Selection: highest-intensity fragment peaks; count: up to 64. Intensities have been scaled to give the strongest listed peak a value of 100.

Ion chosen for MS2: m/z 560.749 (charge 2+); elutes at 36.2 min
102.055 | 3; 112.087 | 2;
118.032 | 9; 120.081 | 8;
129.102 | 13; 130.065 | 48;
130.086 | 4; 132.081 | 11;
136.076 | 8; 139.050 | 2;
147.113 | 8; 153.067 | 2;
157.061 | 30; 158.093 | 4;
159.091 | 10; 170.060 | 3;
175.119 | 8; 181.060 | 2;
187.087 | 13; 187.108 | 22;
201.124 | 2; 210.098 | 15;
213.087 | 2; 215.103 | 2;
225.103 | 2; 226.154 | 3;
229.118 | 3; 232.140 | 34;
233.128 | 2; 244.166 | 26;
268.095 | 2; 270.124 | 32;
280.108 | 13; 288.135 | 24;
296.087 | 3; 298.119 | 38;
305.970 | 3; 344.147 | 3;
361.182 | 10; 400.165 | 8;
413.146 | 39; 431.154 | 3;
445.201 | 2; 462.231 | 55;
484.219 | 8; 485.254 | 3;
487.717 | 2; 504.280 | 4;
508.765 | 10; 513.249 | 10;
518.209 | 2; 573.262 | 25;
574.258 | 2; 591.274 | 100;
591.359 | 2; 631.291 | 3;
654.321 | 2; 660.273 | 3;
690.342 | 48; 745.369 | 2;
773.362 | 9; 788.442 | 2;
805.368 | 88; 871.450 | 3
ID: EWDVETEGR
Confidence: very strong
Next best: none in contention
Molecular formula: C47H69N13O19
Calculated monoisotopic mass: 1119.4833 Da
Explained intensity: 61%
Cleavages seen: 7 of 8
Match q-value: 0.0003
Taxon: Clostridioides difficile
Residues whose order the peaks leave open: E1-W2
Matched peaks:
mz,ion
102.055,a1
112.087,imm. R-NH3
158.093,y1-NH3
159.091,imm. W
175.119,y1
187.108,int. DV-CO
201.124,int. VE-CO
215.103,int. DV
229.118,int. VE
232.140,y2
288.135,a2
298.119,b2-H2O
344.147,int. DVE
361.182,y3
413.146,b3-H2O
431.154,b3
445.201,y4-NH3
462.231,y4
487.717,y8-NH3 2+
573.262,y5-H2O
591.274,y5
690.342,y6
805.368,y7

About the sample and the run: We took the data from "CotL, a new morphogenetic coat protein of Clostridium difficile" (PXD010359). The sample originates from Clostridioides difficile 630. The sample: strain: 630; material: spores; extract: total spore proteins, urea 8 M. For digestion, trypsin was used. Tandem mass spectra were obtained on Q Exactive HF by means of HCD fragmentation.